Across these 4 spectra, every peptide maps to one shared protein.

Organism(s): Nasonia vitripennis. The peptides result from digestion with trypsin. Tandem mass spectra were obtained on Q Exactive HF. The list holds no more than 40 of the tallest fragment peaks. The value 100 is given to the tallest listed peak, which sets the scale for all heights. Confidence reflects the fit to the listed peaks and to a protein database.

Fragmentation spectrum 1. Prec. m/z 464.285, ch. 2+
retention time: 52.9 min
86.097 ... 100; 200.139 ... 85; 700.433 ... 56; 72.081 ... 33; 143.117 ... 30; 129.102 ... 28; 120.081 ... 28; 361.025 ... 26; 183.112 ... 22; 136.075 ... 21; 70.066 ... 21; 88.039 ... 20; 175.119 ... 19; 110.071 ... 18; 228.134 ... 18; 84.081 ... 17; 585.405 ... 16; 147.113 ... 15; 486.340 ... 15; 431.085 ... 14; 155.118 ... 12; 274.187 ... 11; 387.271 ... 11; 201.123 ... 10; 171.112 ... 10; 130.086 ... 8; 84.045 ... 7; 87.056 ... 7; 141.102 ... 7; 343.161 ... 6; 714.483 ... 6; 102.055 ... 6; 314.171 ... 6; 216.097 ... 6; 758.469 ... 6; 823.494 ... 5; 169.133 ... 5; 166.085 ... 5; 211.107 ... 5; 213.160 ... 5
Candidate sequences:
1. NIDVVIVR | almost certain
Annotated peaks:
86.097 ... 100 = Imm-L/I; 200.139 ... 85 = a2+; 700.433 ... 56 = y6+; 72.081 ... 33 = Imm-V; 143.117 ... 30 = unknown; 129.102 ... 28 = unknown; 120.081 ... 28 = unknown; 361.025 ... 26 = unknown; 183.112 ... 22 = unknown; 136.075 ... 21 = unknown; 70.066 ... 21 = unknown; 88.039 ... 20 = Imm-D; 175.119 ... 19 = y1+; 110.071 ... 18 = unknown; 228.134 ... 18 = b2+; 84.081 ... 17 = unknown; 585.405 ... 16 = y5+; 147.113 ... 15 = unknown; 486.340 ... 15 = y4+; 431.085 ... 14 = unknown; 155.118 ... 12 = unknown; 274.187 ... 11 = y2+; 387.271 ... 11 = y3+; 201.123 ... 10 = unknown; 171.112 ... 10 = unknown; 130.086 ... 8 = unknown; 84.045 ... 7 = unknown; 87.056 ... 7 = a1+; 141.102 ... 7 = unknown; 343.161 ... 6 = b3+; 714.483 ... 6 = unknown; 102.055 ... 6 = unknown; 314.171 ... 6 = int(DVV); 216.097 ... 6 = unknown; 758.469 ... 6 = unknown; 823.494 ... 5 = unknown; 169.133 ... 5 = unknown; 166.085 ... 5 = unknown; 211.107 ... 5 = b2-NH3+; 213.160 ... 5 = int(VI)

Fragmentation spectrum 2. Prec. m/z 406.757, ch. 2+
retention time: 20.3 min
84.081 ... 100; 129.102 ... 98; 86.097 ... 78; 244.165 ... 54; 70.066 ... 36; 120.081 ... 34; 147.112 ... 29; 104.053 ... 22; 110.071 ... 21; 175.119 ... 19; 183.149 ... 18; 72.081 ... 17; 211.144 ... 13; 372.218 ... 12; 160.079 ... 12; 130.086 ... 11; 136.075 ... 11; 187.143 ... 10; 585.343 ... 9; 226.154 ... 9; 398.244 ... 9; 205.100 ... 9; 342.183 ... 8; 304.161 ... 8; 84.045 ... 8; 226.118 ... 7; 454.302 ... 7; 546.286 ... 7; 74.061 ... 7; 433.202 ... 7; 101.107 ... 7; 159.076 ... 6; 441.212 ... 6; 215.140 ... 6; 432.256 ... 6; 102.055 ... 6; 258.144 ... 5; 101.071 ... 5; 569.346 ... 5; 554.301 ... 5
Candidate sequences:
1. KVMPIPK | almost certain
Annotated peaks:
84.081 ... 100 = Imm-K-NH3; 129.102 ... 98 = y1-H2O+; 86.097 ... 78 = Imm-L/I; 244.165 ... 54 = y2+; 70.066 ... 36 = Imm-P; 120.081 ... 34 = unknown; 147.112 ... 29 = y1+; 104.053 ... 22 = Imm-M; 110.071 ... 21 = unknown; 175.119 ... 19 = unknown; 183.149 ... 18 = unknown; 72.081 ... 17 = Imm-V; 211.144 ... 13 = b2-NH3+; 372.218 ... 12 = unknown; 160.079 ... 12 = unknown; 130.086 ... 11 = y1-NH3+; 136.075 ... 11 = unknown; 187.143 ... 10 = unknown; 585.343 ... 9 = y5+; 226.154 ... 9 = y2-H2O+; 398.244 ... 9 = p-NH3++; 205.100 ... 9 = unknown; 342.183 ... 8 = b3-NH3+; 304.161 ... 8 = unknown; 84.045 ... 8 = unknown; 226.118 ... 7 = unknown; 454.302 ... 7 = y4+; 546.286 ... 7 = unknown; 74.061 ... 7 = unknown; 433.202 ... 7 = unknown; 101.107 ... 7 = a1+; 159.076 ... 6 = unknown; 441.212 ... 6 = unknown; 215.140 ... 6 = unknown; 432.256 ... 6 = unknown; 102.055 ... 6 = unknown; 258.144 ... 5 = unknown; 101.071 ... 5 = unknown; 569.346 ... 5 = b5+; 554.301 ... 5 = unknown

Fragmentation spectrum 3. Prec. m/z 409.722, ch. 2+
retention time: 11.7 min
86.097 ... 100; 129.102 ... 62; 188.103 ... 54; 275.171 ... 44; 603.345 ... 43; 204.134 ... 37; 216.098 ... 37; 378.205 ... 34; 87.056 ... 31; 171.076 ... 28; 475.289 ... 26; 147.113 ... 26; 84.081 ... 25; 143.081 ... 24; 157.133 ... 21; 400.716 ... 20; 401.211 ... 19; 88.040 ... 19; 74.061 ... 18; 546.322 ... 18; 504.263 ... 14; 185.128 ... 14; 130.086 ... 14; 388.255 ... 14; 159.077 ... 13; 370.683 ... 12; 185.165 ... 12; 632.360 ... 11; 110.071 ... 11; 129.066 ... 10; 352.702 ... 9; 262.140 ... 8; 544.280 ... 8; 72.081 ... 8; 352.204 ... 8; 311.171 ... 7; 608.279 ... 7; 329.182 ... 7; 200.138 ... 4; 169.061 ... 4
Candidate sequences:
1. NTGASIAGK | almost certain
Annotated peaks:
86.097 ... 100 = Imm-L/I; 129.102 ... 62 = y1-H2O+; 188.103 ... 54 = a2+; 275.171 ... 44 = y3+; 603.345 ... 43 = y7+; 204.134 ... 37 = y2+; 216.098 ... 37 = b2+; 378.205 ... 34 = unknown; 87.056 ... 31 = a1+; 171.076 ... 28 = unknown; 475.289 ... 26 = y5+; 147.113 ... 26 = y1+; 84.081 ... 25 = Imm-K-NH3; 143.081 ... 24 = unknown; 157.133 ... 21 = int(IA-CO); 400.716 ... 20 = p-H2O++; 401.211 ... 19 = p-NH3++; 88.040 ... 19 = unknown; 74.061 ... 18 = Imm-T; 546.322 ... 18 = y6+; 504.263 ... 14 = unknown; 185.128 ... 14 = int(IA); 130.086 ... 14 = y1-NH3+; 388.255 ... 14 = y4+; 159.077 ... 13 = int(TG); 370.683 ... 12 = unknown; 185.165 ... 12 = unknown; 632.360 ... 11 = unknown; 110.071 ... 11 = unknown; 129.066 ... 10 = int(GA); 352.702 ... 9 = y8++; 262.140 ... 8 = unknown; 544.280 ... 8 = unknown; 72.081 ... 8 = unknown; 352.204 ... 8 = unknown; 311.171 ... 7 = unknown; 608.279 ... 7 = unknown; 329.182 ... 7 = int(GASI); 200.138 ... 4 = unknown; 169.061 ... 4 = unknown

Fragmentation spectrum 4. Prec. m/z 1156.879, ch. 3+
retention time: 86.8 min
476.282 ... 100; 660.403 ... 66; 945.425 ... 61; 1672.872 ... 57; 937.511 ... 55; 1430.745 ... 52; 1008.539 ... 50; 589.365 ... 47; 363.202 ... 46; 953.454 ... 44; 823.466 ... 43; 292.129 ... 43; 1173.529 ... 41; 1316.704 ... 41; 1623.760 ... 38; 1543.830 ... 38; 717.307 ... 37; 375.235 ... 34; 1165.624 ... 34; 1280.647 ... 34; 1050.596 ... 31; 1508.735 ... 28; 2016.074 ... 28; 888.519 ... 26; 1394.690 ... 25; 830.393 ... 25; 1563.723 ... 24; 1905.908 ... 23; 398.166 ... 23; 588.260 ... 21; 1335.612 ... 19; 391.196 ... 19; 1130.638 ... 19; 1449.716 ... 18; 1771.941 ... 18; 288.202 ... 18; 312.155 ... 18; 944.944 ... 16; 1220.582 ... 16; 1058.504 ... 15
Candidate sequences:
1. YAGVPVDFEEIDIDPNADNNDDLNYAITSIR | almost certain
Annotated peaks:
476.282 ... 100 = y4+; 660.403 ... 66 = y6+; 945.425 ... 61 = unknown; 1672.872 ... 57 = unknown; 937.511 ... 55 = y8+; 1430.745 ... 52 = unknown; 1008.539 ... 50 = unknown; 589.365 ... 47 = y5+; 363.202 ... 46 = a4+; 953.454 ... 44 = y17++; 823.466 ... 43 = y7+; 292.129 ... 43 = b3+; 1173.529 ... 41 = unknown; 1316.704 ... 41 = unknown; 1623.760 ... 38 = y14+; 1543.830 ... 38 = unknown; 717.307 ... 37 = int(PVDFEE); 375.235 ... 34 = y3+; 1165.624 ... 34 = y10+; 1280.647 ... 34 = y11+; 1050.596 ... 31 = y9+; 1508.735 ... 28 = y13+; 2016.074 ... 28 = unknown; 888.519 ... 26 = unknown; 1394.690 ... 25 = y12+; 830.393 ... 25 = unknown; 1563.723 ... 24 = b14+; 1905.908 ... 23 = y17+; 398.166 ... 23 = int(DPNA); 588.260 ... 21 = unknown; 1335.612 ... 19 = b12+; 391.196 ... 19 = b4+; 1130.638 ... 19 = unknown; 1449.716 ... 18 = unknown; 1771.941 ... 18 = unknown; 288.202 ... 18 = y2+; 312.155 ... 18 = int(PVD); 944.944 ... 16 = y17-NH3++; 1220.582 ... 16 = b11+; 1058.504 ... 15 = y19-H2O++
Another precursor seems to contribute: GQLPFVELNGEEIADSTIILR, charge 2, m/z 1157.62; its peaks: 888.519 = y8+ | 1130.638 = y10+ | 1316.704 = y12+ | 1430.745 = y13+ | 1543.830 = y14+ | 1672.872 = y15+ | 1771.941 = y16+ | 2016.074 = y18+

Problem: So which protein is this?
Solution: Isopropylmalate dehydrogenase-like domain-containing protein (100115918, A0A7M7G1W7).

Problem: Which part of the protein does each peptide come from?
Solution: KVMPIPK (41-47), YAGVPVDFEEIDIDPNADNNDDLNYAITSIR (78-108), NIDVVIVR (159-166), NTGASIAGK (311-319).

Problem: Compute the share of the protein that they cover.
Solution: The sequence coverage is 55 of 386 residues, equal to 14%.